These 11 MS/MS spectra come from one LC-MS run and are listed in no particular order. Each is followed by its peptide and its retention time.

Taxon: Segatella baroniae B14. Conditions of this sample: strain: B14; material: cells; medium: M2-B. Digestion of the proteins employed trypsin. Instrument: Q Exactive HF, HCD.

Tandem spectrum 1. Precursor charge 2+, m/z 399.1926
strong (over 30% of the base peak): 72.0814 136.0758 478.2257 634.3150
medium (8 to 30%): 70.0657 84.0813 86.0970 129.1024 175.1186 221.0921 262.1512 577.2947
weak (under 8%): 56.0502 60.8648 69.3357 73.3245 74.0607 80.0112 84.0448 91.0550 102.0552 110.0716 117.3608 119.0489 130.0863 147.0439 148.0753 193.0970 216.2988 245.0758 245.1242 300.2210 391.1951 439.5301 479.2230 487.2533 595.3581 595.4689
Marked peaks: 72.08: imm. V; 84.04: imm. E-H2O; 102.06: imm. E; 136.08: imm. Y; 175.12: y1; 193.10: a2; 221.09: b2; 245.12: y2-NH3; 262.15: y2; 391.20: y3; 478.23: y4; 577.29: y5; 634.32: y6
Rank 1: YGVSESR (near certain, 99%)
Retention time: 27.0 min

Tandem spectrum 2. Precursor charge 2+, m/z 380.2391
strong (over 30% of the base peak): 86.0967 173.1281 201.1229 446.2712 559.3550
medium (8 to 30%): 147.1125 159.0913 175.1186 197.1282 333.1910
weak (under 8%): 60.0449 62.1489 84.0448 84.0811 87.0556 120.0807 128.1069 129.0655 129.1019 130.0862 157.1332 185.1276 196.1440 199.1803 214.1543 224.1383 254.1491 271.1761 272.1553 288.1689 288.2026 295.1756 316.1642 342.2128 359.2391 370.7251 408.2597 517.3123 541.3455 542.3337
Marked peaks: 60.04: a1; 86.10: imm. L/I; 157.13: internal-AI-CO; 173.13: a2; 175.12: y1; 185.13: internal-AI; 201.12: b2; 271.18: y2-NH3; 288.20: y2; 342.21: y3-NH3; 359.24: y3; 446.27: y4; 541.35: y5-H2O; 542.33: y5-NH3; 559.36: y5
Rank 1: SLLSAIR (near certain, 99%)
Retention time: 56.7 min

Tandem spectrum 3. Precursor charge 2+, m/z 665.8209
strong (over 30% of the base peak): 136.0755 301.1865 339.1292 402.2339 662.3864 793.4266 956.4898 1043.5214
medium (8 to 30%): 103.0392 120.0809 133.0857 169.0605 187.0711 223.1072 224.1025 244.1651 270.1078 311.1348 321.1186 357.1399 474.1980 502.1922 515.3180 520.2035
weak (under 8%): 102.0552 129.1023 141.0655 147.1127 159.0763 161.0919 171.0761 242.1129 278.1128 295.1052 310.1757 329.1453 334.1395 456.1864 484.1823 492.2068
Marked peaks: 102.06: a1; 120.08: imm. F; 129.10: y1-H2O; 136.08: imm. Y; 147.11: y1; 159.08: a2; 169.06: b2-H2O; 187.07: b2; 244.17: y2; 270.11: b3-H2O; 301.19: y3; 357.14: b4-H2O; 402.23: y4; 515.32: y5; 520.20: b5-H2O; 662.39: y6; 793.43: y7; 956.49: y8; 1043.52: y9
Rank 1: EGTSYMFLTGPK (near certain, 99%)
Retention time: 62.9 min

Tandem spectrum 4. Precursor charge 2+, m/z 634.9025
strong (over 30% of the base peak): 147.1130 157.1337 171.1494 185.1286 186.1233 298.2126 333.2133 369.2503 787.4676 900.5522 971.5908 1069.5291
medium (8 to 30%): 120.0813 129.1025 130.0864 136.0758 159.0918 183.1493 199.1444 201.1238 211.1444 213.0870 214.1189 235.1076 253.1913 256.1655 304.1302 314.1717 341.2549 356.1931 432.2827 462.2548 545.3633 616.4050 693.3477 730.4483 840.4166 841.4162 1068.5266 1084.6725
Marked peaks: 129.10: y1-H2O; 130.09: y1-NH3; 147.11: y1; 157.13: a2; 185.13: b2; 298.21: b3; 333.21: y3; 341.25: a4; 356.19: internal-ALGN; 369.25: b4; 432.28: y4; 545.36: y5; 616.41: y6; 730.45: y7; 787.47: y8; 900.55: y9; 971.59: y10; 1084.67: y11
Rank 1: ALIALGNALVSVK (near certain, 99%)
Retention time: 74.0 min

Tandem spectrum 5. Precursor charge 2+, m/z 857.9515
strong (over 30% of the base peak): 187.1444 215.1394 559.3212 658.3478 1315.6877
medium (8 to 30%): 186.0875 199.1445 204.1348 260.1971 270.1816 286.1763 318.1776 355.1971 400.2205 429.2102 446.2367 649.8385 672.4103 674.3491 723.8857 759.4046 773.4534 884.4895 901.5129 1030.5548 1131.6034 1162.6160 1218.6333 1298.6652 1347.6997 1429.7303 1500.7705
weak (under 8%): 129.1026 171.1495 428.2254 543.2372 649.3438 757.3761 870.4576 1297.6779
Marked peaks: 129.10: y1-H2O; 186.09: internal-AN; 187.14: a2; 204.13: y2; 215.14: b2; 286.18: b3; 318.18: y3; 400.22: b4; 428.23: y4-H2O; 429.21: y4-NH3; 446.24: y4; 559.32: y5; 649.34: y12-H2O++; 649.84: y12-NH3++; 658.35: y12++; 672.41: y6; 773.45: y7; 884.49: y8-NH3; 901.51: y8; 1030.55: y9; 1131.60: y10; 1218.63: y11; 1297.68: y12-H2O; 1298.67: y12-NH3; 1315.69: y12; 1429.73: y13; 1500.77: y14
Rank 1: TIANPSTEQTLLQNGK (near certain, 99%)
Retention time: 51.5 min

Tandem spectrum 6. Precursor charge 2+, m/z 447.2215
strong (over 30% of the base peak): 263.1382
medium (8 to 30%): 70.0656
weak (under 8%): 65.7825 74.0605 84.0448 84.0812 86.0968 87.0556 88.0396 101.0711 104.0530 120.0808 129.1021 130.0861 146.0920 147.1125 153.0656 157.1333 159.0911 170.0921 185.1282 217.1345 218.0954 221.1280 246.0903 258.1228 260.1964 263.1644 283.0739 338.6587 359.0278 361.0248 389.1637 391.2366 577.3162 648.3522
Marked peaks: 84.08: imm. K-NH3; 86.10: imm. L/I; 87.06: a1; 104.05: imm. M; 129.10: y1-H2O; 130.09: y1-NH3; 147.11: y1; 159.09: imm. W; 218.10: a2; 246.09: b2; 260.20: y2; 391.24: y3; 577.32: y4; 648.35: y5
Rank 1: NMAWMLK (near certain, 99%)
Retention time: 62.9 min

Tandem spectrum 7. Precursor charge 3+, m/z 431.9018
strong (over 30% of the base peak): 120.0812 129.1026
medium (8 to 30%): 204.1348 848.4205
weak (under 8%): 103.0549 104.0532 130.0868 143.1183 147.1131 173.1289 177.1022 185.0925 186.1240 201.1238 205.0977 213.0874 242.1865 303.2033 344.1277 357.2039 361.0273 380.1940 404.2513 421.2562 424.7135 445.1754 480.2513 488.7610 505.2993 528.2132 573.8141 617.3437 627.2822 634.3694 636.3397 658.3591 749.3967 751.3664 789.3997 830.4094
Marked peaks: 104.05: imm. M; 120.08: imm. F; 129.10: y1-H2O; 130.09: y1-NH3; 147.11: y1; 173.13: internal-TV-CO; 177.10: a2; 185.09: internal-PD-CO; 186.12: y2-H2O; 201.12: internal-TV; 204.13: y2; 205.10: b2; 213.09: internal-PD; 242.19: internal-IK; 303.20: y3; 344.13: internal-PDM; 404.25: y4; 424.71: y8++; 445.18: internal-PDMT; 480.25: y9-NH3++; 488.76: y9++; 505.30: y5; 573.81: y11++; 636.34: y6; 658.36: b6; 751.37: y7; 789.40: b7; 830.41: y8-H2O; 848.42: y8
Rank 1: FGIKPDMTTVGK (near certain, 99%)
Retention time: 51.2 min

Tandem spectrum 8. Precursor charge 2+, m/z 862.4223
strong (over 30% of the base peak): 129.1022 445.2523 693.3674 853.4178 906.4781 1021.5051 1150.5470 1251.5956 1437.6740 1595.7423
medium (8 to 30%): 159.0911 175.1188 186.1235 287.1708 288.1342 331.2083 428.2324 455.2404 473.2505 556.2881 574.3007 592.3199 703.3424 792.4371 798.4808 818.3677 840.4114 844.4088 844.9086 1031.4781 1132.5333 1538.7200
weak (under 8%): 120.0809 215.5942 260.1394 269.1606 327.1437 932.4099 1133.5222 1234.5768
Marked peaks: 120.08: imm. F; 159.09: imm. W; 175.12: y1; 186.12: b2; 260.14: internal-TW-CO; 269.16: b3-H2O; 287.17: b3; 288.13: internal-TW; 331.21: y3; 445.25: y4; 455.24: b4-H2O; 473.25: b4; 556.29: b5-H2O; 574.30: b5; 592.32: y5; 693.37: y6; 703.34: b6; 792.44: y7; 818.37: b7; 853.42: prec-H2O++; 906.48: y8; 932.41: b8; 1021.51: y9; 1031.48: b9; 1132.53: b10; 1133.52: y10-NH3; 1150.55: y10; 1234.58: y11-NH3; 1251.60: y11; 1437.67: y12; 1538.72: y13; 1595.74: y14
Rank 1: KGTWTEDNVTFNGVR (near certain, 99%)
Retention time: 53.7 min

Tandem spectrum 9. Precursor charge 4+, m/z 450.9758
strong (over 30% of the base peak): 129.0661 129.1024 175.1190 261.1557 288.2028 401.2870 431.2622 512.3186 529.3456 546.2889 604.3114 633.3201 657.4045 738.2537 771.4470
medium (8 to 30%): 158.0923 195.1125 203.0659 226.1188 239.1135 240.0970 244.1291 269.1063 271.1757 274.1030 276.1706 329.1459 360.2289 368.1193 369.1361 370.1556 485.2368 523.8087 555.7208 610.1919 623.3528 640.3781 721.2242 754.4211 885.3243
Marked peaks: 158.09: y1-NH3; 175.12: y1; 239.11: b2-H2O; 240.10: b2-NH3; 269.11: internal-MH; 271.18: y2-NH3; 288.20: y2; 368.12: internal-HDD; 369.14: b6-H2O++; 370.16: b3-H2O; 401.29: y3; 512.32: y4-NH3; 523.81: y8++; 529.35: y4; 640.38: y5-NH3; 657.40: y5; 738.25: b6-NH3; 754.42: y6-NH3; 771.45: y6; 885.32: b7-NH3
Rank 1: QQMHDDFKNQQLIR (near certain, 99%)
Further peaks fit a co-eluting peptide: FKAGAELSDAVNK (3+), giving 261.16: y2; 276.17: b2; 431.26: y4; 546.29: y5; 604.31: b6; 633.32: y6
Retention time: 44.0 min

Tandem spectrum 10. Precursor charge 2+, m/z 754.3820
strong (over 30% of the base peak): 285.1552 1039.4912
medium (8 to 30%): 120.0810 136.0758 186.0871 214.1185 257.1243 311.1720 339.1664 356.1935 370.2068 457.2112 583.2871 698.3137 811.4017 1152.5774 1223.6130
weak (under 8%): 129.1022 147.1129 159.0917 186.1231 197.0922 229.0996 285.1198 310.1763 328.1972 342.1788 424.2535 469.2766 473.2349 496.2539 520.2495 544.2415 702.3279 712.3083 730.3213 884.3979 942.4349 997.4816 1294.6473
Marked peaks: 129.10: y1-H2O; 136.08: imm. Y; 147.11: y1; 159.09: imm. W; 186.09: internal-NA; 186.12: a2; 197.09: b2-NH3; 214.12: b2; 229.10: internal-PM; 257.12: internal-NAA; 285.16: b3; 310.18: y2; 328.20: a4; 339.17: b4-NH3; 356.19: b4; 370.21: internal-NAAL; 457.21: internal-PMID; 469.28: b5; 496.25: y3; 520.25: y8++; 544.24: internal-PMIDS; 583.29: y4; 698.31: y5; 730.32: internal-PMIDSW; 811.40: y6; 942.43: y7; 1039.49: y8; 1152.58: y9; 1223.61: y10; 1294.65: y11
Rank 1: VNAALPMIDSWYK (near certain, 99%)
Retention time: 77.3 min

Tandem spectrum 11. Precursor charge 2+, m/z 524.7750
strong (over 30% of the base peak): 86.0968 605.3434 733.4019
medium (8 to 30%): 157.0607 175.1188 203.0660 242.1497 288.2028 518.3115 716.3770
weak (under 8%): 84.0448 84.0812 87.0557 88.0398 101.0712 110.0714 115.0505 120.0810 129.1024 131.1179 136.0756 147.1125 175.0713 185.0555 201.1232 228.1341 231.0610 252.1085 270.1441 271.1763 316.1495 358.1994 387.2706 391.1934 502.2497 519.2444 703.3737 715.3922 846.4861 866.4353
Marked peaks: 84.04: imm. Q-NH3; 86.10: imm. L/I; 88.04: imm. D; 101.07: imm. Q; 175.07: a2; 175.12: y1; 185.06: b2-H2O; 203.07: b2; 242.15: internal-IQ; 271.18: y2-NH3; 288.20: y2; 316.15: b3; 358.20: y6-H2O++; 387.27: y3; 518.31: y4; 605.34: y5; 715.39: y6-H2O; 716.38: y6-NH3; 733.40: y6; 846.49: y7
Rank 1: SDIQSMVLR (near certain, 99%)
Retention time: 55.7 min